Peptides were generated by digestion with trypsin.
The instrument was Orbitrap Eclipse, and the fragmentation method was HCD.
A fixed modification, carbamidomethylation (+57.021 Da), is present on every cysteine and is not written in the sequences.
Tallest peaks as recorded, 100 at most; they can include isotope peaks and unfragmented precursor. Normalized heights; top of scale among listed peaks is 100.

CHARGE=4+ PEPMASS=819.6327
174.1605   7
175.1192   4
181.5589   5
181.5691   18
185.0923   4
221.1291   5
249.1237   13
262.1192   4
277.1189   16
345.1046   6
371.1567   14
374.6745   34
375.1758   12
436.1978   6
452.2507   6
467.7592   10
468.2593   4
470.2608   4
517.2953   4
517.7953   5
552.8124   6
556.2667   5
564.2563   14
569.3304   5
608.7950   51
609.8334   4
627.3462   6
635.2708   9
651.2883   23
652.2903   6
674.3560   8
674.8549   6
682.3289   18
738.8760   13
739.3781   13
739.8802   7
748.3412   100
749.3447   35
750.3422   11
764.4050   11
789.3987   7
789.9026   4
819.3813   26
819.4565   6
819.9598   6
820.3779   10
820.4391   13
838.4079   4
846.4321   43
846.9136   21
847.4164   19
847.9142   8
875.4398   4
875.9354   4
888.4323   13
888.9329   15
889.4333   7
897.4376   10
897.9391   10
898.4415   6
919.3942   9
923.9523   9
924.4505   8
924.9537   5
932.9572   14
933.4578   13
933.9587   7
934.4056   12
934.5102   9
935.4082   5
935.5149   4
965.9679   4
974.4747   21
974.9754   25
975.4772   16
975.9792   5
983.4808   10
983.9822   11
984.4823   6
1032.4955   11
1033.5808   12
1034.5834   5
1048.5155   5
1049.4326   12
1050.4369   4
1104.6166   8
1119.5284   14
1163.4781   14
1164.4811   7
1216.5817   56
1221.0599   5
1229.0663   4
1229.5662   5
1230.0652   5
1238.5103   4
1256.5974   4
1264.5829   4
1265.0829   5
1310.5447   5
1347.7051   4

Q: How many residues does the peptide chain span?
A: The peptide is 29 residues long.

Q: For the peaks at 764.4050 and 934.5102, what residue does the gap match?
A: The gap is 170.1052, which matches lysine (K) with acetylation, residue mass 170.1055.

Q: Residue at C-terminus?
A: R, that is, arginine.

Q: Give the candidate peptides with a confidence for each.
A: LRDELHK(ac)VANEETDTATFNDDAPSGATCR - 0.99

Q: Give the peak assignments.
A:
y1 175.1192
y3 436.1978
y5 564.2563
y6 651.2883
y7 748.3412
y7++ 374.6745
y9 934.4056
y10 1049.4326
y11 1163.4781
y12 1310.5447
b5 627.3462
b6 764.4050
b7 934.5102
b7++ 467.7592
b8 1033.5808
b8++ 517.2953
b9 1104.6166
b9++ 552.8124
b10++ 609.8334
b11 1347.7051
b11++ 674.3560
b12++ 738.8760
b13++ 789.3987
b14++ 846.9136
b15++ 897.4376
b16++ 932.9572
b17++ 983.4808
b21++ 1229.0663
b22++ 1264.5829
b4-NH3++ 249.1237
b14-NH3++ 838.4079
b15-H2O++ 888.4323
b16-H2O++ 923.9523
b17-H2O++ 974.4747
PS internal 185.0923
FN internal 262.1192
NDD internal 345.1046
DAPS internal 371.1567
y7++ M+1 375.1758
b7++ M+1 468.2593
b8++ M+1 517.7953
y6 M+1 652.2903
b11++ M+1 674.8549
b12++ M+1 739.3781
b12++ M+2 739.8802
y7 M+1 749.3447
y7 M+2 750.3422
b13++ M+1 789.9026
b14++ M+1 847.4164
b14++ M+2 847.9142
b15-H2O++ M+1 888.9329
b15-H2O++ M+2 889.4333
b15++ M+1 897.9391
b15++ M+2 898.4415
b16-H2O++ M+1 924.4505
b16-H2O++ M+2 924.9537
b16++ M+1 933.4578
b16++ M+2 933.9587
y9 M+1 935.4082
b7 M+1 935.5149
b17-H2O++ M+1 974.9754
b17-H2O++ M+2 975.4772
b17-H2O++ M+3 975.9792
b17++ M+1 983.9822
b17++ M+2 984.4823
b8 M+1 1034.5834
y10 M+1 1050.4369
y11 M+1 1164.4811
b21++ M+1 1229.5662
b21++ M+2 1230.0652
b22++ M+1 1265.0829